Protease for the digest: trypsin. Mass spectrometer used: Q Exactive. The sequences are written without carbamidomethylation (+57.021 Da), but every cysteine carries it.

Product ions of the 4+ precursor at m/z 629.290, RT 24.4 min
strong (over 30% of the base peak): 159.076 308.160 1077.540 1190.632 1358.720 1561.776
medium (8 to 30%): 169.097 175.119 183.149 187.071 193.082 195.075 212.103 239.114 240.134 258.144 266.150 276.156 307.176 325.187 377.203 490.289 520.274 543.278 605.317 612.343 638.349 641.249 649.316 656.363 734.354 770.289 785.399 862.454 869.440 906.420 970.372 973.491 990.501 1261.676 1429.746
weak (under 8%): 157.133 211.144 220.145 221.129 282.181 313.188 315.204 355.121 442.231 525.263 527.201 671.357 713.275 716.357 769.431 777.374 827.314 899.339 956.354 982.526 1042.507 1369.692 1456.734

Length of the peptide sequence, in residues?
22 residues long.

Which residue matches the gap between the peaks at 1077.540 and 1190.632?
Observed 113.092, residue mass 113.084, matched to leucine or isoleucine (L/I).

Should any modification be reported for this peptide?
No modification to report.

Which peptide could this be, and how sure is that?
  DACTHQNEEAPALSQKEDITEK: 0.99

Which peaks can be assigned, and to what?
276.156: y2, 377.203: y3, 490.289: y4, 605.317: y5, 734.354: y6, 862.454: y7, 990.501: y8, 1077.540: y9, 1190.632: y10, 1261.676: y11, 1358.720: y12, 1429.746: y13, 520.274: y14^3, 187.071: b2, 713.275: b6, 827.314: b7, 956.354: b8, 258.144: y2-18, 716.357: y6-18, 973.491: y8-17, 671.357: y12-17^2, 159.076: a2, 169.097: int(AP), 239.114: int(TH), 240.134: int(APA), 282.181: int(PAL), 527.201: int(CTHQ)
Likely also present: NPLPSKETIEQEKQASS/3 at m/z 629.32, with 193.082: y2, 212.103: b2, 325.187: b3, 649.316: y6, 777.374: y7, 906.420: y8, 1561.776: y14